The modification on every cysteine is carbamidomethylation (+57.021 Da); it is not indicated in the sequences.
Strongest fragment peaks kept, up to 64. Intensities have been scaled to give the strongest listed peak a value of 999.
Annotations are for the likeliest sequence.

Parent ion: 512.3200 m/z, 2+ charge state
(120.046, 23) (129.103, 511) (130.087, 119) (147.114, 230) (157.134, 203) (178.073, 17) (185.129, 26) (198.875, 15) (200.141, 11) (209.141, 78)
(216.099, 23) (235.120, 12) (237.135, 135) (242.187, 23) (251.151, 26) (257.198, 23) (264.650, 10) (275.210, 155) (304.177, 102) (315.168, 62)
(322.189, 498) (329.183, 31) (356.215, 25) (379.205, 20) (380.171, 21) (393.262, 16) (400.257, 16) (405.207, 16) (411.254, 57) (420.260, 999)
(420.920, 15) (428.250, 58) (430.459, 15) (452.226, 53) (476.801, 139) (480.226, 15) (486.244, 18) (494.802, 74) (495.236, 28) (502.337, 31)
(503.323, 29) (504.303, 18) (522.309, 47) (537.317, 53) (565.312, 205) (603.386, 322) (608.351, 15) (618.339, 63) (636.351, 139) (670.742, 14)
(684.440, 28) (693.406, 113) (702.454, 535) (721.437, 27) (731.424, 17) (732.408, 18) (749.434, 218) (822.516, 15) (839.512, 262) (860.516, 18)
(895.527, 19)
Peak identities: 147.114 -> y1 +K, 275.210 -> y2 +K, 502.337 -> y4 +NI, 603.386 -> y5 +T, 702.454 -> y6 +V, 839.512 -> y7 +H, 420.260 -> y7++, 476.801 -> y8++ +L, 185.129 -> b2 +AL, 322.189 -> b3 +H, 522.309 -> b5 +VT, 636.351 -> b6 +N, 749.434 -> b7 +I, 129.103 -> y1-H2O, 130.087 -> y1-NH3, 257.198 -> y2-H2O, 684.440 -> y6-H2O, 411.254 -> y7-H2O++, 304.177 -> b3-H2O, 618.339 -> b6-H2O, 731.424 -> b7-H2O, 732.408 -> b7-NH3, 157.134 -> a2, 608.351 -> a6, 721.437 -> a7, 209.141 -> int HV-CO, 216.099 -> int TN, 237.135 -> int HV, 242.187 -> int IK, 251.151 -> int LH, 315.168 -> int VTN, 329.183 -> int TNI, 428.250 -> int VTNI, 452.226 -> int HVTN
Best candidate: ALHVTNIKK (prob. 99%)
Elemental formula: C46H82N14O12; Precursor mass error: +1.7 ppm; Bond coverage: 8 of 8; Protein match: Insulin-like growth factor-binding protein 1 (IGFBP1, P08833); Precursor neutral mass: 1022.625 Da; Residues whose order the peaks leave open: none

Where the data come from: Sample source (organism): Homo sapiens. Protease: trypsin. The peptide ions were fragmented by HCD.